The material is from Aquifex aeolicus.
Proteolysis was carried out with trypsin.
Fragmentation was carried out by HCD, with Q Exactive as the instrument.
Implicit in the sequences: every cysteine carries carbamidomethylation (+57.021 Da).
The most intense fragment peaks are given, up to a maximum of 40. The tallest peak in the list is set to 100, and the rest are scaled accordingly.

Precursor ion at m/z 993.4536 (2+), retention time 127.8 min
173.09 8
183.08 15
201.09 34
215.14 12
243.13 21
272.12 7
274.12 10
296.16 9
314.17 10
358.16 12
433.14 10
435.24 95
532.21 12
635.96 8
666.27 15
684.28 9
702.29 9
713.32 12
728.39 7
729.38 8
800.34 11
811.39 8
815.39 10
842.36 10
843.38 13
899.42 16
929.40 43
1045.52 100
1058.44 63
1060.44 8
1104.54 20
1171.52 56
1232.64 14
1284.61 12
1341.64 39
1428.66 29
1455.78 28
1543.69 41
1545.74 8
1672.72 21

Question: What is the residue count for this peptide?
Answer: 17 residues.

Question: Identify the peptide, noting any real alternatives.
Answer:
* EALEDSGLLESEYDPYR (prob. 0.99)

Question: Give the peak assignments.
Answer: 173.09 a(2), 183.08 b(2)-H2O, 201.09 b(2), 215.14 internal LE-CO, 243.13 internal LE, 296.16 b(3)-H2O, 314.17 b(3), 358.16 internal LED, 435.24 y(3), 684.28 b(7)-H2O, 702.29 b(7), 713.32 y(5), 842.36 y(6), 929.40 y(7), 1058.44 y(8), 1171.52 y(9), 1284.61 y(10), 1341.64 y(11), 1428.66 y(12), 1543.69 y(13), 1672.72 y(14)

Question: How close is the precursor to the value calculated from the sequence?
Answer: With a calculated m/z of 993.4524, the error comes to +1.2 ppm.

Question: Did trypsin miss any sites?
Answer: No site was missed.